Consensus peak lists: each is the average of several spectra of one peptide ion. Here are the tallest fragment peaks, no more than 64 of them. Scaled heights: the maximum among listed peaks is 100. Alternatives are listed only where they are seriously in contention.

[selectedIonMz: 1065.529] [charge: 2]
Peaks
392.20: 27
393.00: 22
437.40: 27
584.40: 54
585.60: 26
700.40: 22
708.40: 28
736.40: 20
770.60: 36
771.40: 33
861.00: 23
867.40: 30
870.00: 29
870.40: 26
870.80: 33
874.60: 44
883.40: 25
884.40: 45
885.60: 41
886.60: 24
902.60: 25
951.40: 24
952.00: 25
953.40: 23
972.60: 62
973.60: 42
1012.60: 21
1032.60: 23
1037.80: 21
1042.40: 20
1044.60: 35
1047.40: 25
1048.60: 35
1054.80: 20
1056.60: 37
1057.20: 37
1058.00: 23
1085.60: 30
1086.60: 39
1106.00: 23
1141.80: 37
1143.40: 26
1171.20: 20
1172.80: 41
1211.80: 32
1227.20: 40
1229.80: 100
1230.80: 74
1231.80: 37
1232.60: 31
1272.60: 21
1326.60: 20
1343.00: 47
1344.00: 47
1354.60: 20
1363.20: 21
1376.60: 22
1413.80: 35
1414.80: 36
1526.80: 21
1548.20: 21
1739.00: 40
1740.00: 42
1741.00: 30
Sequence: NNYPDLAIGSLSDSVFVYR (high)
Molecular formula: C96H144N24O31
Calculated mass: 2129.0429 Da
Order not fixed by the main ion series: N1-Y3, P4-L6, S14-V15, V17-R19
Marked peaks: b3 (392.20); y3 (437.40); y4 (584.40); y4 M+1 (585.60); b6-NH3 (700.40); y6 (770.60); y16^2 (870.00); y7 (885.60); y7 M+1 (886.60); y8 (972.60); y8 M+1 (973.60); precursor-H2O^2 (1056.60); y9 (1085.60); y10 (1172.80); y11 (1229.80); y11 M+1 (1230.80); y12 (1343.00); y12 M+1 (1344.00); y13 (1413.80); y13 M+1 (1414.80); y16 (1739.00); y16 M+1 (1740.00)

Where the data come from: The origin of the sample is Danio rerio. Fragmentation was carried out by CID. Expect fragment mass errors of up to 0.5 m/z.